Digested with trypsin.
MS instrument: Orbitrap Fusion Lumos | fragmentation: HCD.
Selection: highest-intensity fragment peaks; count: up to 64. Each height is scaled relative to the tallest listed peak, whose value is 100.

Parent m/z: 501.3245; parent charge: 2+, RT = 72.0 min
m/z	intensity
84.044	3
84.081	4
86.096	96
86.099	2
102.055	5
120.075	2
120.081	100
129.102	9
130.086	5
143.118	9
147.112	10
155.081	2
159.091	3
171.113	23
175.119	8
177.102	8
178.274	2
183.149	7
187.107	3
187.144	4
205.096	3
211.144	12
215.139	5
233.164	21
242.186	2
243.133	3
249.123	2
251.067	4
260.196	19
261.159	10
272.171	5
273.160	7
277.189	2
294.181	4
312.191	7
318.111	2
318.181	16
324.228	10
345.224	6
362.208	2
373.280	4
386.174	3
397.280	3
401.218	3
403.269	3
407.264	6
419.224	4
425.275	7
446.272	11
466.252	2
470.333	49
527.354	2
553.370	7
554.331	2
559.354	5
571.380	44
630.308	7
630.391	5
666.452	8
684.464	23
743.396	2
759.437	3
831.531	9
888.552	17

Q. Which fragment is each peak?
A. imm F = 120.08 | imm L/I = 86.10 | y4 = 470.33 | y5 = 571.38 | y6 = 684.46 | b2 = 171.11 | internal FL-CO = 233.16 | y2 = 260.20 | y8 = 888.55 | b3 = 318.18 | internal PI = 211.14 | internal PIL = 324.23 | y1 = 147.11 | internal FL = 261.16 | a2 = 143.12 | y7 = 831.53 | y1-H2O = 129.10 | y6-H2O = 666.45 | internal GF-CO = 177.10 | y5-H2O = 553.37 | internal PI-CO = 183.15 | internal LTPI = 425.28 | internal LTP = 312.19 | y7-H2O++ = 407.26 | internal LT = 215.14 | y1-NH3 = 130.09 | internal LT-CO = 187.14 | imm K-NH3 = 84.08 | internal LTP-H2O = 294.18 | y3 = 373.28 | internal GF = 205.10 | y2-H2O = 242.19 | internal FLT = 362.21 | y5-H2O++ = 277.19

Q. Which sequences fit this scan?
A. LGFLTPILK
Reliability: confident

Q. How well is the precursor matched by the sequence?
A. Theoretical m/z = 501.3233, thus error = +2.3 ppm.